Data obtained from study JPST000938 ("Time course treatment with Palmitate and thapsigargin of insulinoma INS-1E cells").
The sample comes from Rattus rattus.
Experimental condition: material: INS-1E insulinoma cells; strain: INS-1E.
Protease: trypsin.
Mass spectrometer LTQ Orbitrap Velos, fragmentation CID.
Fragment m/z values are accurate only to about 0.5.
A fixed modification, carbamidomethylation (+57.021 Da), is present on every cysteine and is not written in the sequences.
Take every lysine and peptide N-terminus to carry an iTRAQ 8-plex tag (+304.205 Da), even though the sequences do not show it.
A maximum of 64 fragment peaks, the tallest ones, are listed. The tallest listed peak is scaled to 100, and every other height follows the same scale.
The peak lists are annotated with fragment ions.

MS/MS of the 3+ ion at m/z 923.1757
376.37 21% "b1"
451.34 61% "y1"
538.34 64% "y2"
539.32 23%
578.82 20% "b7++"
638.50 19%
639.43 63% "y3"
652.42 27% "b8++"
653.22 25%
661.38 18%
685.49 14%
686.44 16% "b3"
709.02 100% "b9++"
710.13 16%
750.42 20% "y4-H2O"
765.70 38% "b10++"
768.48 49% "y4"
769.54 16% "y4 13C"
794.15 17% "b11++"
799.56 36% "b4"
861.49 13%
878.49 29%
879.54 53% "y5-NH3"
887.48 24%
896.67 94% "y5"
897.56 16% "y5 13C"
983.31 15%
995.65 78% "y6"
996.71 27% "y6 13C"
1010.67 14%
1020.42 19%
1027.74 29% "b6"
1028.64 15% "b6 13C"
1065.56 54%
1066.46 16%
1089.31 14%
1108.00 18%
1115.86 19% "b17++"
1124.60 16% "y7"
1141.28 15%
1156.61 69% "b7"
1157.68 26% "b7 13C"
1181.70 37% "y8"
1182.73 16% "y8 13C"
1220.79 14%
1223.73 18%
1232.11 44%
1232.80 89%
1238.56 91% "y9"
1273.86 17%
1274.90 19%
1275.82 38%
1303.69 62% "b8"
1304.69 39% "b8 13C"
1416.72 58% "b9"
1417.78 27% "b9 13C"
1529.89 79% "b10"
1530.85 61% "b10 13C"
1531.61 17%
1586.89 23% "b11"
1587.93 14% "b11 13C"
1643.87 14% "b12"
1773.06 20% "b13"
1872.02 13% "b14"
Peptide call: AYFILDEFLLGGEVQETSK (highly likely)
Elemental formula: C114[13C]14H199N27[15N]2O38
Monoisotopic mass: 2766.4941 Da
Precursor error: +4.0 ppm
Backbone bonds with an ion: 16 of 18
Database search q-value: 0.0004
Order taken from the database: Y2-F3, L5-D6